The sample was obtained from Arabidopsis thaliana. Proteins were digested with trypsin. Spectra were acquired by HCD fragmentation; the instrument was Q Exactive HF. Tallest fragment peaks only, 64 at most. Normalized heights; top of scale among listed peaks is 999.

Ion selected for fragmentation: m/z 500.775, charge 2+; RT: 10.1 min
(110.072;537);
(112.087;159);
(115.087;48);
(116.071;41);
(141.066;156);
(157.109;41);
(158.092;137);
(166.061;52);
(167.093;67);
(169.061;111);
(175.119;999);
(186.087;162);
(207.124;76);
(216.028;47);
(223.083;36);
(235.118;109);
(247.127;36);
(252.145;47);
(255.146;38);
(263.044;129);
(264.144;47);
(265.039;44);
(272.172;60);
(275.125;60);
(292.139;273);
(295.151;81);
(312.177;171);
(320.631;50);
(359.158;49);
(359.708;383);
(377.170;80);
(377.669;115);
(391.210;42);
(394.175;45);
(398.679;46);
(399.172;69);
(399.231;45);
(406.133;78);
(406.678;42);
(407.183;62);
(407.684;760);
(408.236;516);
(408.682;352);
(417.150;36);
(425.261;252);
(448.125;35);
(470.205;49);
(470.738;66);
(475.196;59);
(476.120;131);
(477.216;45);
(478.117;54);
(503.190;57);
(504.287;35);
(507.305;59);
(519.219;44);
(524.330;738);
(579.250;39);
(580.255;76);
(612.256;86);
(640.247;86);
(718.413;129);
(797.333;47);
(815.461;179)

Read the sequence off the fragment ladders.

Precursor m/z 500.775 at 2+ works out to 999.535 Da neutral mass.

From a start of water plus a proton (19.018), the y ions read from the C-terminal end:
y1 175.119: +156.101 = R
y2 312.177: +137.058 = H
y3 425.261: +113.084 = L/I
y4 524.330: +99.069 = V
y5 718.413: +194.083 = H(+57.02)
y6 815.461: +97.048 = P
Last y -> MH+ (whole peptide): 185.08 = a gap, perhaps A + N, or G + Q

b ions: N-terminus first, starting mass one proton (1.007):
b2 186.087: +185.080 = a gap, perhaps A + N, or G + Q
b4 477.216: +291.129 = a gap, perhaps Q + Y

Sequence with mass gaps: [gap 185.080]PH(+57.02)VLHR. Leu and Ile weigh the same, so both are written L.

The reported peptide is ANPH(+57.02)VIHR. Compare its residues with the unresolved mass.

Gap 185.080 -> AN (185.080)
Its calculated mass is 999.536 Da, and the precursor gives 999.535.

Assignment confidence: 90%
Annotated peaks:
- 175.12: y1 +R
- 312.18: y2 +H
- 425.26: y3 +I
- 524.33: y4 +V
- 718.41: y5 +H(+57.02)
- 359.71: y5 2+
- 815.46: y6 +P
- 408.24: y6 2+
- 186.09: b2 +AN
- 477.22: b4 +PH(+57.02)
- 157.11: y1-H2O
- 295.15: y2-NH3
- 507.31: y4-NH3
- 169.06: b2-NH3
- 158.09: a2
- 255.15: a3
- 264.14: int. PH(+57.02)-CO
- 292.14: int. PH(+57.02)
- 391.21: int. PH(+57.02)V
- 110.07: imm(H)
- 112.09: imm(R-NH3)